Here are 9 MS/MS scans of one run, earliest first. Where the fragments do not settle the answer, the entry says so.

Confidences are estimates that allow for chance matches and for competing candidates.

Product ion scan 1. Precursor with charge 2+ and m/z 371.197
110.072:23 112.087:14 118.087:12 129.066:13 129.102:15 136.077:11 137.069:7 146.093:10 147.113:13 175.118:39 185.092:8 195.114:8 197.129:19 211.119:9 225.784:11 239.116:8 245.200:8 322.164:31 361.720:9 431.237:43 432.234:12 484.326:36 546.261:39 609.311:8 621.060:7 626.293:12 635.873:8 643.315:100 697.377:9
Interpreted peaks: none made
Potential peptides: none found

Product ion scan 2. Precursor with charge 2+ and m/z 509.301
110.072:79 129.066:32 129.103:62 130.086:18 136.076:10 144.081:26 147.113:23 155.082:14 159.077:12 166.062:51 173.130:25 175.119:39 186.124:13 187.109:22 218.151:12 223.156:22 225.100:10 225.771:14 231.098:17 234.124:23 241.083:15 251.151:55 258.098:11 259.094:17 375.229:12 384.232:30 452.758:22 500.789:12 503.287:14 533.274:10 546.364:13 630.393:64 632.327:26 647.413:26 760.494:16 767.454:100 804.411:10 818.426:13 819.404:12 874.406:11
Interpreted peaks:
- 175.119: y1
- 630.393: y6
- 767.454: y7
- 384.232: y7(2+)
- 452.758: y8(2+)
- 251.151: b2
- 375.229: y7-H2O(2+)
- 223.156: a2
- 500.789: prec-NH3(2+)
- 187.109: int SV
- 225.100: int HS
- 110.072: H immonium
Potential peptides:
  IHHSVVGLR (prob. 70%)

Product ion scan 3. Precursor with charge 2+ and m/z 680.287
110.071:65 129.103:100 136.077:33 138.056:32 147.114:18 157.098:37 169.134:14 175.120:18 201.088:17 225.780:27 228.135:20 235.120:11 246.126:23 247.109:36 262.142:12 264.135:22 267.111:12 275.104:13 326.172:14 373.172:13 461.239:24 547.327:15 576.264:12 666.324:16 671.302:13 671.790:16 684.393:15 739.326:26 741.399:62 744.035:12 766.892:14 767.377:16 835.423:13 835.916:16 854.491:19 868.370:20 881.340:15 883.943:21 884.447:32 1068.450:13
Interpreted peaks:
- 147.114: y1
- 262.142: y2
- 461.239: y4
- 576.264: y5
- 739.326: y6
- 868.370: y7
- 1068.450: y9
- 129.103: y1-H2O
- 373.172: y3-NH3
- 275.104: b2-NH3
- 881.340: b7-H2O
- 264.135: a2
- 136.077: Y immonium
Potential peptides:
  QYAEEYDAQDK (prob. 98%)
PTMs: none

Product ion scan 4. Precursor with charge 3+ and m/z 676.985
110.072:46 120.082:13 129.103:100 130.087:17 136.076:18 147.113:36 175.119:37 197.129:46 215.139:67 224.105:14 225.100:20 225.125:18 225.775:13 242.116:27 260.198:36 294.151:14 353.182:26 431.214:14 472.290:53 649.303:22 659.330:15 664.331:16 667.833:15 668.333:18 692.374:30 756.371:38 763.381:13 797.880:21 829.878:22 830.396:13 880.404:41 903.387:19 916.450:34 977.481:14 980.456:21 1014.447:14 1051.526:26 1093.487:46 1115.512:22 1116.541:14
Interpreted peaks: none made
Potential peptides: unassigned

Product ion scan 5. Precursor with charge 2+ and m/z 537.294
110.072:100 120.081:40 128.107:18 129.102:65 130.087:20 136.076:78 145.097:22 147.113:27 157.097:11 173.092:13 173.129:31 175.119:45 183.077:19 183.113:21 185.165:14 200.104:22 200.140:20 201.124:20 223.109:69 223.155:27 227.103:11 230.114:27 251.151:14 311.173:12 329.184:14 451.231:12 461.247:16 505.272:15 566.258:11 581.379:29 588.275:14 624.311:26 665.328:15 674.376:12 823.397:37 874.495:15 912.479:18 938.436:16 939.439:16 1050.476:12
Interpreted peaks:
- 147.113: y1
- 674.376: y6
- 874.495: y8
- 200.104: b2
- 129.102: y1-H2O
- 130.087: y1-NH3
- 183.077: b2-NH3
Potential peptides:
  AQSIAVDIEK (prob. 55%)

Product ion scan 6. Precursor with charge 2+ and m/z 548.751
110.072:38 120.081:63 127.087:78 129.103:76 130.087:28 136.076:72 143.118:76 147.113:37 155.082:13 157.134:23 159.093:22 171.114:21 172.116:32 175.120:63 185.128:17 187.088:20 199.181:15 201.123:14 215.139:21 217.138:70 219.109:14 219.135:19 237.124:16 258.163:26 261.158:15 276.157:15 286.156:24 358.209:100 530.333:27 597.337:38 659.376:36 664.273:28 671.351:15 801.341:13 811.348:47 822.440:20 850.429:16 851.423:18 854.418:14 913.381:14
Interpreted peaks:
- 147.113: y1
- 276.157: y2
- 811.348: y7
- 286.156: b2
- 129.103: y1-H2O
- 130.087: y1-NH3
- 258.163: a2
- 120.081: F immonium
- 159.093: W immonium
Potential peptides:
  VWFGSEDEK (prob. 85%)
PTMs: none

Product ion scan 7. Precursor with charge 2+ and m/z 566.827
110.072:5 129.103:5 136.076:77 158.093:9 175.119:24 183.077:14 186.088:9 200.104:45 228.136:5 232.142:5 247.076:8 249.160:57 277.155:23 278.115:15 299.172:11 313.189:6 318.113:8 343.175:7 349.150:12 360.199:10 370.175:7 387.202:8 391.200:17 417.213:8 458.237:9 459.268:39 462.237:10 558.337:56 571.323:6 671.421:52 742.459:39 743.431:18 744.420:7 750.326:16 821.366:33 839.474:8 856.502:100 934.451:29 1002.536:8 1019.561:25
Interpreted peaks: none made
Potential peptides: unknown

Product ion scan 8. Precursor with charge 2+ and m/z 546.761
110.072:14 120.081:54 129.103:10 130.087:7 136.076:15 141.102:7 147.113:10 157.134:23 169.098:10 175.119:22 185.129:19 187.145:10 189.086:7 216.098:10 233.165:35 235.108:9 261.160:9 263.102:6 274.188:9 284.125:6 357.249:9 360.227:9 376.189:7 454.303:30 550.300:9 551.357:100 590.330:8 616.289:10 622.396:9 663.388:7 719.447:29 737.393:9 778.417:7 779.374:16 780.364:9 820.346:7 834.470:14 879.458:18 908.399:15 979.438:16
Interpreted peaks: none made
Potential peptides: no reliable match

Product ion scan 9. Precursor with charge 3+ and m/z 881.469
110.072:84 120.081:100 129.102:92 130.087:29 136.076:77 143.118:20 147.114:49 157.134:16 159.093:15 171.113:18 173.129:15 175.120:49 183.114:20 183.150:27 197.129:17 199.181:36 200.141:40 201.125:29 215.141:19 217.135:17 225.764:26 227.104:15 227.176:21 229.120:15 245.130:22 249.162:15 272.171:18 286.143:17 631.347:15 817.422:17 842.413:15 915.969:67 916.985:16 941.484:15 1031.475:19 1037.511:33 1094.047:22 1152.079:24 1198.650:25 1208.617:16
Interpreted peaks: none made
Potential peptides: no reliable match

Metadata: Sample from Triticum aestivum. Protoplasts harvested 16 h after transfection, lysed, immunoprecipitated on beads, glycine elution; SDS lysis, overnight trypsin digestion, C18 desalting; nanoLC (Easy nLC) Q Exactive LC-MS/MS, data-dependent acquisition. The enzyme used for digestion was trypsin. Fragmentation technique: HCD.